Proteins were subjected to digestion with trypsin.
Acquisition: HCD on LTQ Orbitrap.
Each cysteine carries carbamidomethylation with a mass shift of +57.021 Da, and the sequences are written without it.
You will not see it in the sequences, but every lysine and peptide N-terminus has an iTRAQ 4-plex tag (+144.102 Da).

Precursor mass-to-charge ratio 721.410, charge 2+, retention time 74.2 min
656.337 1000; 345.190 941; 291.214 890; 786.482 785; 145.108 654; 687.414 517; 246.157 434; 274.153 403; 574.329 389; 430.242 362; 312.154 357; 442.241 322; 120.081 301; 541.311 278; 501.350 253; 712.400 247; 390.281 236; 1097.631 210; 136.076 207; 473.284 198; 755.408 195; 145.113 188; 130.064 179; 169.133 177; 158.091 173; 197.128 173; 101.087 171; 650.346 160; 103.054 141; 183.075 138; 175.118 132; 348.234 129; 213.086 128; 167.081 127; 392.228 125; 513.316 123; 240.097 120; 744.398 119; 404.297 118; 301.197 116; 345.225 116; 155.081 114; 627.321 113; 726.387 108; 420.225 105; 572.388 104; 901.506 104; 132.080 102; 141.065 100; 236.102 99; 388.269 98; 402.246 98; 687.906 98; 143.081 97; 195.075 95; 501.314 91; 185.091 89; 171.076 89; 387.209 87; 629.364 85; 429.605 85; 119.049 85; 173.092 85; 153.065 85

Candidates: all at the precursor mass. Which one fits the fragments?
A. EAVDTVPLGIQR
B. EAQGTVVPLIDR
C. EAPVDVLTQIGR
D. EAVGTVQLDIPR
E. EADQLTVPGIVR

It is C, EAPVDVLTQIGR. A count of matched b and y ions gives 5 for A, 4 for B, 14 for C, 4 for D and 4 for E.

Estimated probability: 0.99
Peak identities:
whole tag	145.108
y1-NH3	158.091
PV-CO internal	169.133
y1	175.118
PV internal	197.128
a1	246.157
b1	274.153
PVD internal	312.154
b2	345.190
y3	345.225
b3	442.241
y4	473.284
a4	513.316
b4	541.311
y5	574.329
b5	656.337
y6	687.414
precursor-H2O²⁺	712.400
b6	755.408
y7	786.482
y8	901.506
y10	1097.631